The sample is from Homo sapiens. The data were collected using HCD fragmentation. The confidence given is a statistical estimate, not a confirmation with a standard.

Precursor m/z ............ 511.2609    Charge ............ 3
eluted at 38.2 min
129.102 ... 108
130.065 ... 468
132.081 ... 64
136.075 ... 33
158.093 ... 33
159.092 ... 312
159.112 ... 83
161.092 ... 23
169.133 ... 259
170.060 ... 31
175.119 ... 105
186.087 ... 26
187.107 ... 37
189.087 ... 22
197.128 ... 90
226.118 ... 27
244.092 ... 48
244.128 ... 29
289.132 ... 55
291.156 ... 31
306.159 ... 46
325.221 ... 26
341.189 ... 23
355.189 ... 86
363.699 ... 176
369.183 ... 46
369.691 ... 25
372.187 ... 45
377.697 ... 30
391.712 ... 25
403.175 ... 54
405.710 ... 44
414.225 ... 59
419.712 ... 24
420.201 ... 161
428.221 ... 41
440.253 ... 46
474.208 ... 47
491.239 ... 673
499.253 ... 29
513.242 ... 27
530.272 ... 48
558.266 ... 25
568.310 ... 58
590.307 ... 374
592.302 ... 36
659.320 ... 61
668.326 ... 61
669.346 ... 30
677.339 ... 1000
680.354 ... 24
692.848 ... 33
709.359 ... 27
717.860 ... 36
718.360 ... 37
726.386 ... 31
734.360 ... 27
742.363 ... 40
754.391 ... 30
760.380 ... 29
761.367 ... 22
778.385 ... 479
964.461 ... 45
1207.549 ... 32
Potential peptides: {"PVKDQWTSVANMR": "very high"}
PTMs: none | Chemical formula: C66H106N20O20S | Calculated monoisotopic mass: 1530.7613 Da | Precursor error: -0.3 ppm | Matched intensity: 74% | Bond coverage: 12 of 12 | Source protein: Kelch-like protein 2 (KLHL2, O95198) | Position in protein: 375-387 | Organism: Homo sapiens | Neutral mass: 1530.761 Da
Fragment matches: 158.093 = y1-NH3 | 159.092 = W immonium | 159.112 = internal-SV-CO | 161.092 = internal-TS-CO | 169.133 = a2 | 175.119 = y1 | 186.087 = internal-AN | 187.107 = internal-SV | 189.087 = internal-TS | 197.128 = b2 | 244.092 = internal-DQ | 244.128 = internal-KD | 289.132 = y2-NH3 | 306.159 = y2 | 325.221 = b3 | 369.183 = b6-NH3 2+ | 372.187 = internal-KDQ | 377.697 = b6 2+ | 403.175 = y3-NH3 | 419.712 = b7-NH3 2+ | 420.201 = y3 | 428.221 = b7 2+ | 440.253 = b4 | 474.208 = y4-NH3 | 491.239 = y4 | 558.266 = internal-KDQW | 568.310 = b5 | 590.307 = y5 | 668.326 = y11 2+ | 677.339 = y6 | 717.860 = y12 2+ | 718.360 = y12 2+ 13C | 754.391 = b6 | 760.380 = y7-H2O | 761.367 = y7-NH3 | 778.385 = y7 | 964.461 = y8 | 1207.549 = y10